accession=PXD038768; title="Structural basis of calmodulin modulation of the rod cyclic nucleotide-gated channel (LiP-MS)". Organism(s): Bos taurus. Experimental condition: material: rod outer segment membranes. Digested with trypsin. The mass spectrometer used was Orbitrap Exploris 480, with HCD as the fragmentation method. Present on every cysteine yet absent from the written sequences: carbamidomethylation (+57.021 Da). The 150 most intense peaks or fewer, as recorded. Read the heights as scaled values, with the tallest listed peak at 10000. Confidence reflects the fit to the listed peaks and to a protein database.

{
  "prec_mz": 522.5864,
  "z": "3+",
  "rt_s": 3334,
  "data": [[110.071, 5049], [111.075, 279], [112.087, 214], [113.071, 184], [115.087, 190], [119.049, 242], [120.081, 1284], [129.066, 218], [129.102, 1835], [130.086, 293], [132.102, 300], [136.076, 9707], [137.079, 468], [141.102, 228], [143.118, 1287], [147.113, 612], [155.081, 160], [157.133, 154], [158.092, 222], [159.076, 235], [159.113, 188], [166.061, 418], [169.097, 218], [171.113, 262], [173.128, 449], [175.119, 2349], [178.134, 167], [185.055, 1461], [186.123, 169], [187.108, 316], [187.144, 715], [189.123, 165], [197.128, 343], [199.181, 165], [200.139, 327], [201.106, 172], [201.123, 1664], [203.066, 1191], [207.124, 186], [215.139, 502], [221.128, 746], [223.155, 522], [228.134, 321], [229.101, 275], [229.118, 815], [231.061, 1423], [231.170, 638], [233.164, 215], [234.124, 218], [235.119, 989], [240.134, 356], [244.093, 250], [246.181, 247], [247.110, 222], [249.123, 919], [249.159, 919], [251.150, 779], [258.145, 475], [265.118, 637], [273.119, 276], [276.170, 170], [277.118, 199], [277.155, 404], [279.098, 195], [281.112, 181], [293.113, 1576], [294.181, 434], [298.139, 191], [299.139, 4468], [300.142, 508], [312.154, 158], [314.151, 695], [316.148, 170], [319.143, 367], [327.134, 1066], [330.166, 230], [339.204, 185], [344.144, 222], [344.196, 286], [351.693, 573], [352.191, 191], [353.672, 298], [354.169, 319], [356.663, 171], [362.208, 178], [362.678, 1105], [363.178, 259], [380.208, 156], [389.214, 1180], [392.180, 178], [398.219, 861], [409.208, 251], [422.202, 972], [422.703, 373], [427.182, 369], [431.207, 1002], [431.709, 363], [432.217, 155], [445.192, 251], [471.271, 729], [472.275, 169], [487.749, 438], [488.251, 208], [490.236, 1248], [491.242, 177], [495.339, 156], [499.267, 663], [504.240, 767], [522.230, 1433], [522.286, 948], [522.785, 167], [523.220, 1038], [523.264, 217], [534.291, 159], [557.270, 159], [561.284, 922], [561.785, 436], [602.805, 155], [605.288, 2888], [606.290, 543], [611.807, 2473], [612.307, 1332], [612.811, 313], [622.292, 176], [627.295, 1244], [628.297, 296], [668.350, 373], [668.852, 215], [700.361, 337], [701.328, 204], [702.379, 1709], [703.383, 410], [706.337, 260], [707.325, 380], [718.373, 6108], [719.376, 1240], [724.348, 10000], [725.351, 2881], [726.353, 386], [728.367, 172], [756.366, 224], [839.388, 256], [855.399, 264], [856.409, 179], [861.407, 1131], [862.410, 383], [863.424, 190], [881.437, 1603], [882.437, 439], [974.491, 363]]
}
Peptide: DDITFLHPHGGNSR
Confidence in the match: 0.99
Modifications: none; Molecular formula: C67H100N22O22; Bonds covered: 9 of 13; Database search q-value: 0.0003; From protein: Retinal guanylyl cyclase 1 (GUCY2D, P55203); Protein positions: 513-526; Precursor neutral mass: 1564.737 Da
Interpreted peaks: y(1) 175.12, y(5) 490.24, y(6) 627.30, y(6)^2 314.15, y(7) 724.35, y(7)^2 362.68, y(8) 861.41, y(8)^2 431.21, y(9) 974.49, y(9)^2 487.75, y(10)^2 561.28, y(11)^2 611.81, y(12)^2 668.35, b(2) 231.06, b(3) 344.14, b(4) 445.19, y(1)-NH3 158.09, y(7)-H2O 706.34, y(7)-NH3 707.33, y(7)-H2O^2 353.67, y(7)-NH3^2 354.17, y(8)-H2O^2 422.20, y(11)-H2O^2 602.81, b(4)-H2O 427.18, a(2) 203.07, a(3) 316.15, DIT-H2O internal 312.15, DIT internal 330.17, ITF-H2O internal 344.20, ITF internal 362.21, FLH internal 398.22, TFLH internal 499.27, Imm-H 110.07, Imm-R-NH3 112.09, Imm-F 120.08, Imm-H+i 111.08, y(7)^2+i 363.18, y(8)-H2O^2+i 422.70, y(8)^2+i 431.71, y(9)^2+i 488.25, y(5)+i 491.24, y(10)^2+i 561.79, y(11)^2+i 612.31, y(11)^2+2i 612.81, y(6)+i 628.30, y(12)^2+i 668.85, y(7)+i 725.35, y(7)+2i 726.35, y(8)+i 862.41